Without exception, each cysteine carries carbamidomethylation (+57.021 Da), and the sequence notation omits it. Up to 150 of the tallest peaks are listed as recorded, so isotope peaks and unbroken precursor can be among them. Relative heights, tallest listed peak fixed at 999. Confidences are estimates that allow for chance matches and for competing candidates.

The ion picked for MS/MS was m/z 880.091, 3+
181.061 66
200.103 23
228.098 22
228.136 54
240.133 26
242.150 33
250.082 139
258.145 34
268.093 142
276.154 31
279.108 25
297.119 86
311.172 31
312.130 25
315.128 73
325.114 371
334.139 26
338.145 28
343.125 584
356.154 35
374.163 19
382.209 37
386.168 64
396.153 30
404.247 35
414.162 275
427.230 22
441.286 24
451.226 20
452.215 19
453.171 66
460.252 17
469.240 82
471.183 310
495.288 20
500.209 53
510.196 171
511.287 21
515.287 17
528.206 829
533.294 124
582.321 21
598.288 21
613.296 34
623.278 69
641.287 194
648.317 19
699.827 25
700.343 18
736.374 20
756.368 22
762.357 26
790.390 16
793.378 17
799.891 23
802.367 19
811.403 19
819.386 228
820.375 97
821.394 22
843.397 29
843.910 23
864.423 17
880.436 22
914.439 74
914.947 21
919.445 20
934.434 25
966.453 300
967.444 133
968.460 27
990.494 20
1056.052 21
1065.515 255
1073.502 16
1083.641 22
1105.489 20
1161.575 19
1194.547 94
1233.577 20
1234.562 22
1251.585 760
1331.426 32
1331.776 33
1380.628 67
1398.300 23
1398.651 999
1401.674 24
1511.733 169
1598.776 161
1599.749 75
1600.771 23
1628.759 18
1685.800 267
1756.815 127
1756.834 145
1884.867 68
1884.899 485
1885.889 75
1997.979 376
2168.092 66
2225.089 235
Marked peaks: [(1398.651, "y12"), (528.206, "b7"), (1251.585, "y11"), (343.125, "b4"), (1884.899, "y18"), (1997.979, "y19"), (325.114, "b4-H2O"), (471.183, "b6"), (966.453, "y8"), (414.162, "b5"), (1685.800, "y15"), (1065.515, "y9"), (2225.089, "y22"), (819.386, "y7"), (641.287, "b8"), (510.196, "b7-H2O"), (1511.733, "y13"), (1598.776, "y14"), (1756.834, "y16"), (268.093, "b3-H2O"), (533.294, "y4"), (1194.547, "y10"), (1885.889, "y18 iso1"), (914.439, "y17++"), (315.128, "a4"), (623.278, "b8-H2O"), (1380.628, "y12-H2O"), (181.061, "b2-H2O"), (2168.092, "y21"), (453.171, "b6-H2O"), (386.168, "a5"), (228.136, "internal GGL"), (500.209, "a7"), (404.247, "y3"), (258.145, "y2-H2O"), (613.296, "a8"), (242.150, "internal LGA"), (276.154, "y2"), (396.153, "b5-H2O"), (843.397, "y15++"), (334.139, "internal FGE"), (762.357, "y6"), (699.827, "y12++"), (934.434, "y18-NH3++"), (200.103, "internal GAA"), (799.891, "y14++"), (756.368, "y13++"), (1234.562, "y11-NH3"), (914.947, "y17++ iso1"), (1056.052, "y20++"), (1233.577, "y11-H2O"), (990.494, "y19-H2O++"), (736.374, "b9-H2O"), (811.403, "b10"), (648.317, "y5"), (802.367, "y7-NH3"), (864.423, "b11-H2O"), (793.378, "b10-H2O"), (515.287, "y4-H2O")]
First choice: [Gln->pyro-Glu]-QSSGAGGLLGAASSIFGEVFGNDEKEK (99%)
PTMs: cyclisation to pyroglutamate on the N-terminus; Molecular formula: C114H176N30O42; Share of listed intensity explained: 84%; Bond coverage: 22 of 26; Observed mass: 2637.251 Da; Order not shown by the fragments: Q1-G4, E26-K27

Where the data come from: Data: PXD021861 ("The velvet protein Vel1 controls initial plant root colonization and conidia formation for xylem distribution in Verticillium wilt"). The sample comes from Verticillium dahliae JR2. Conditions of this sample: strain: JR2; material: mycelium; medium: potato dextrose medium; time: 72 h growth; extract: GFP-Trap affinity pull-down. The digestion used trypsin. MS/MS acquired on Q Exactive HF. Peaks come from MaxQuant's processed lists, in which most multiply charged fragments are given as 1+.